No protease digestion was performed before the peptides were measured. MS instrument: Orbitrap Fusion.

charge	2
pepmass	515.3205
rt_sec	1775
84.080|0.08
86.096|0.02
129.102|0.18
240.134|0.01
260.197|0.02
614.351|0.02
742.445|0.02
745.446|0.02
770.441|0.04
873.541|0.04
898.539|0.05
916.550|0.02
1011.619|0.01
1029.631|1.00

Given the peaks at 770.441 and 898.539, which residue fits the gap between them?
Delta = 128.098; match: lysine (K) (residue mass 128.095).

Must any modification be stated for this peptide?
Modifications to report: none.

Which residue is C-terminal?
Leucine or isoleucine [L/I].

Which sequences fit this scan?
GVKKDIEKL 98%

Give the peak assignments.
K-NH3 immonium at 84.080, L/I immonium at 86.096, a2 at 129.102, y2 at 260.197, a7 at 742.445, y6 at 745.446, b7 at 770.441, y7 at 873.541, b8 at 898.539, prec at 1029.631